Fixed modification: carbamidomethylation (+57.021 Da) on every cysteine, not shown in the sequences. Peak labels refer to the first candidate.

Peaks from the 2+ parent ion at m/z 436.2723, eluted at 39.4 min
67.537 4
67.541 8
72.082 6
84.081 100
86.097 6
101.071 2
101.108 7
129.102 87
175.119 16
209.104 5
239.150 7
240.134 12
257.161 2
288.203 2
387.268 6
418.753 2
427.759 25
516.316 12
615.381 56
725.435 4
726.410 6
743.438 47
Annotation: {"84.081": "imm K-NH3", "615.381": "y5", "743.438": "y6", "427.759": "precursor-NH3²⁺", "175.119": "y1", "516.316": "y4", "240.134": "b2-NH3", "239.150": "b2-H2O", "101.108": "a1", "726.410": "y6-NH3", "387.268": "y3", "72.082": "imm V", "86.097": "imm L/I", "725.435": "y6-H2O", "288.203": "y2", "101.071": "imm Q", "257.161": "b2"}
Candidates, best first:
  KQVEVLR (99%)
Formula: C38H70N12O11; Mass error: +1.5 ppm; Backbone bonds with an ion: 6 of 6; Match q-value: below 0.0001; Species: Pseudomonas putida; Observed mass: 870.530 Da

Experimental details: The sample was sourced from Pseudomonas putida KT2440. The sample: strain: PaW85 (KT2440 isogenic); material: whole cells; genotype: wild type; medium: M9 glucose + casamino acids; time: mid-log phase. Proteolysis: trypsin. Source instrument: LTQ Orbitrap XL.